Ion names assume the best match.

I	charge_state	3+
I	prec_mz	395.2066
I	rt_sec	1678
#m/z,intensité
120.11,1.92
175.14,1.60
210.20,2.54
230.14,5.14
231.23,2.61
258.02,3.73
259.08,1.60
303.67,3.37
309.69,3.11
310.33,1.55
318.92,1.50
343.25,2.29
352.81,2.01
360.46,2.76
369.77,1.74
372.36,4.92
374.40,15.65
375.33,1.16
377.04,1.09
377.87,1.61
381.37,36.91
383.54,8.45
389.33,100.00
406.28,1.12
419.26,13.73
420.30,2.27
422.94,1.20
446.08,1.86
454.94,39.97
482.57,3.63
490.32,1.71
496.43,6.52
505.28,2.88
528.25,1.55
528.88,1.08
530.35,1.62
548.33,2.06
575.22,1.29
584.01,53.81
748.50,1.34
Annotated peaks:
  419.26 y3 +PFR
  210.20 y3++
  548.33 y4 +E
  381.37 y6++ +GR
  454.94 y7++ +F
  303.67 y7+++
  383.54 b6++
  505.28 b8++ +PF
  372.36 y6-H2O++
  258.02 b2-H2O
  309.69 b5-H2O++
  374.40 b6-H2O++
  496.43 b8-H2O++
  389.33 parent-H2O+++
  420.30 y3 M+1
Potential peptides: {"QFFGREPFR": "99%"}
Monoisotopic mass: 1182.5934 Da
Mass error: +3.8 ppm
Intensity explained: 71%
Bond coverage: 5 of 8
Measured neutral mass: 1182.598 Da
Stretches of unproven order: Q1-F2, G4-R5, P7-F8

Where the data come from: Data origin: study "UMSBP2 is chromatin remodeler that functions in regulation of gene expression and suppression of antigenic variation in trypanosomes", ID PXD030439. Taxonomy: Trypanosoma brucei. Recorded for this sample: material: cell lysate; treatment: affinity pull-down with TbUMSBP2 bait; extract: high-salt eluate, SDS-PAGE gel band, tryptic digest. The digesting enzyme was trypsin. Which instrument and fragmentation? LTQ Orbitrap and CID. Fragments were measured at unit resolution, so match them within 0.5 m/z.